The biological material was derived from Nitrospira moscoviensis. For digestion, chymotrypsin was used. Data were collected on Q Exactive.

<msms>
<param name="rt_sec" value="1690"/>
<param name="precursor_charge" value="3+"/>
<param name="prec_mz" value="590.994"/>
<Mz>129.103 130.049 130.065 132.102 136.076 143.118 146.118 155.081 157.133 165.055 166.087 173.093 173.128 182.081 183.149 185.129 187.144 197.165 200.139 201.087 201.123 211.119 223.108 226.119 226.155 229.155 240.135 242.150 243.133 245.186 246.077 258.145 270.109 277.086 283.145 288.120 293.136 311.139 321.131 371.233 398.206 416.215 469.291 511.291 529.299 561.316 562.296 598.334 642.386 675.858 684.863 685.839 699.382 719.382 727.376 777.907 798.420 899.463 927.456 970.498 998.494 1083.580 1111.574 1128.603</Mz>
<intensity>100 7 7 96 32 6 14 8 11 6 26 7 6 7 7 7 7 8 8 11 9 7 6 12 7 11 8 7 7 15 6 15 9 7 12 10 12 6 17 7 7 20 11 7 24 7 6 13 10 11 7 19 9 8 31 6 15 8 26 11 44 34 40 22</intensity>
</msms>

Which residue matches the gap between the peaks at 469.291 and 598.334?
The gap is 129.043, which matches glutamate (E), residue mass 129.043.

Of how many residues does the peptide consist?
Length: 16 residues.

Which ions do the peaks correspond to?
132.102 -> y_1 +L, 245.186 -> y_2 +L, 469.291 -> b_4, 598.334 -> b_5 +E, 727.376 -> b_6 +E, 798.420 -> b_7 +A, 927.456 -> b_8 +E, 998.494 -> b_9 +A, 1111.574 -> b_10 +I, 684.863 -> b_12++ +KE, 642.386 -> y_6-H2O, 211.119 -> b_2-NH3, 675.858 -> b_12-H2O++, 699.382 -> a_6, 899.463 -> a_8, 970.498 -> a_9, 1083.580 -> a_10, 270.109 -> int. ESA-H2O, 288.120 -> int. ESA, 371.233 -> int. IKE, 416.215 -> int. KESA

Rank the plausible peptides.
ARLQEEAEAIKESALL [very high, 99%]

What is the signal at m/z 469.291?
m/z 469.291: b_4, the first 4 residues (ARLQ), charge 1+.